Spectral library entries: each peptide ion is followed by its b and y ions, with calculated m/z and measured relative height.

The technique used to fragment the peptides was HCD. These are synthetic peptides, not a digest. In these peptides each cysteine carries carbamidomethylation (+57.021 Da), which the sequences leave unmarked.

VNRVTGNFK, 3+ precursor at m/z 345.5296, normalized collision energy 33
147.113 999 y1
185.614 100 b3(2+)
214.119 30 b2
294.181 589 y2
370.220 420 b3
408.224 90 y3
411.235 100 y7(2+)
465.246 320 y4
468.257 819 y8(2+)
566.293 260 y5
627.357 40 b6
665.362 80 y6
741.400 50 b7

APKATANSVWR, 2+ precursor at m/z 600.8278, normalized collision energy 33
169.097 220 b2
175.119 120 y1
297.192 220 b3
361.198 50 y2
368.229 220 b4
460.267 20 y3
469.277 50 b5
516.783 470 y9(2+)
540.314 30 b6
547.299 60 y4
565.309 629 y10(2+)
661.342 150 y5
732.379 250 y6
833.426 669 y7
840.457 10 b9
904.464 999 y8
1026.537 10 b10
1032.558 400 y9
1129.611 30 y10

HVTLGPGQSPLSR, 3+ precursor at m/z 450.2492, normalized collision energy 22
175.119 30 y1
236.648 310 y4(2+)
237.135 80 b2
262.151 60 y2
280.164 210 y5(2+)
303.174 70 b6(2+)
331.685 370 b7(2+)
338.182 40 b3
344.193 30 y6(2+)
375.235 60 y3
395.714 150 b8(2+)
421.230 210 y8(2+)
439.230 410 b9(2+)
449.741 120 y9(2+)
451.266 110 b4
472.288 919 y4
508.288 999 b5
559.320 789 y5
662.362 190 b7
687.378 180 y6
744.400 180 y7
790.421 160 b8
877.453 90 b9

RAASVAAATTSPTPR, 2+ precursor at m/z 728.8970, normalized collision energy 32
175.119 280 y1
272.172 350 y2
386.215 263 b4
470.272 210 y4
556.320 123 b6
557.304 175 y5
627.357 123 b7
799.442 175 b9
830.437 158 y8
900.490 280 b10
901.474 333 y9
972.511 456 y10
987.522 911 b11
1071.579 193 y11
1158.611 245 y12
1185.622 981 b13
1229.648 245 y13
1300.686 999 y14

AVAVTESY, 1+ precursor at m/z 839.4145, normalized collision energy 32
171.113 400 b2
182.081 110 y1
242.150 999 b3
269.113 300 y2
341.218 170 b4
398.156 30 y3
442.266 90 b5
499.203 50 y4
571.309 30 b6
598.272 20 y5
658.341 20 b7